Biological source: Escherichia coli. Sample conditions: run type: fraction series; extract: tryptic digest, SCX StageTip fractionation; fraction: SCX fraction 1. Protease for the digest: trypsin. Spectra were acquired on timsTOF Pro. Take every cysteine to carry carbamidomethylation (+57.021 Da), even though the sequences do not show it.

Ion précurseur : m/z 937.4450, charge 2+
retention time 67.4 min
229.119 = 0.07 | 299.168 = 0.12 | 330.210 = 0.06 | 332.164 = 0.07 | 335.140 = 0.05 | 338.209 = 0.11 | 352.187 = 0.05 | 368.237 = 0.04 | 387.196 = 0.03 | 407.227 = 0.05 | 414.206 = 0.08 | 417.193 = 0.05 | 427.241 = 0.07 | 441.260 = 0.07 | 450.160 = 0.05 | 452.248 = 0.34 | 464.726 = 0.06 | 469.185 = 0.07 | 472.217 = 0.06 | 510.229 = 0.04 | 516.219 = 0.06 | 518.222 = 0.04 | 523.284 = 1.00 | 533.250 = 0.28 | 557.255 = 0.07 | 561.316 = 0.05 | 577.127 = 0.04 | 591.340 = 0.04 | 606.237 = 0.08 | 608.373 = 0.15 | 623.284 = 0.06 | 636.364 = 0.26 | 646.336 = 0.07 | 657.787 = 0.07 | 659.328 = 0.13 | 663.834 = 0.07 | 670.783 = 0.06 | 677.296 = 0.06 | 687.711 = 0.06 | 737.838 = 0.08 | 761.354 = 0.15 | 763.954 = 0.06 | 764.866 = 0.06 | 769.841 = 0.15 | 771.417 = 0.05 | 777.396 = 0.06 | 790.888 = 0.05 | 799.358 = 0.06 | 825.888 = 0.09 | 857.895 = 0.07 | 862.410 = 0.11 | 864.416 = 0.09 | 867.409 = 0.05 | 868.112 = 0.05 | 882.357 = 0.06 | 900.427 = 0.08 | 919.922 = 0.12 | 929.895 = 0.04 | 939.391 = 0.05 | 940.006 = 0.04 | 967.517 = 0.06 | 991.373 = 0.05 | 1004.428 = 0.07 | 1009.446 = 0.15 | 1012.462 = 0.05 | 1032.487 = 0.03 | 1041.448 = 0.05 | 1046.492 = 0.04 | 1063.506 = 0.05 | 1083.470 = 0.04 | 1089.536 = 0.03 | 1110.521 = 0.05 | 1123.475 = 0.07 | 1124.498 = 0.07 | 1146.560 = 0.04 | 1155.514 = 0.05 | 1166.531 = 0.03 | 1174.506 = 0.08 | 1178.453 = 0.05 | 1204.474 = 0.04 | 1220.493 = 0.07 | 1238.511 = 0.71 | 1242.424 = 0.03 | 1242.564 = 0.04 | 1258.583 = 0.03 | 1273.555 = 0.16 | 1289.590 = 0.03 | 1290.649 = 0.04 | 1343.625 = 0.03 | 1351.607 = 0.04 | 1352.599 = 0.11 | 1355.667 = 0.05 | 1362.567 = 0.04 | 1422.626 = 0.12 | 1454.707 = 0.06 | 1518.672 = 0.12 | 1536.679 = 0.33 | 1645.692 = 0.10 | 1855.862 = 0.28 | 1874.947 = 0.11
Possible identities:
1. (-17.03)-QIINAIDNM(+15.99)TDIEQEK [almost certain]
Elemental formula: C78H128N20O31S; Monoisotopic mass: 1872.8775 Da; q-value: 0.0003; Precursor neutral mass: 1872.875 Da; Residues whose order the peaks leave open: Q1-I3, E13-K16
Peak assignments: {"internal ID": 229.12, "internal INA": 299.17, "b3": 338.21, "b4": 452.25, "y4-NH3": 516.22, "b5": 523.28, "y4": 533.25, "a6": 608.37, "b6": 636.36, "y5": 646.34, "y6": 761.35, "y7": 862.41, "y8": 1009.45, "b9": 1012.46, "y9": 1123.48, "y10-CH4SO": 1174.51, "y10-H2O": 1220.49, "y10": 1238.51, "y11": 1351.61, "y12": 1422.63, "y13-H2O": 1518.67, "y13": 1536.68}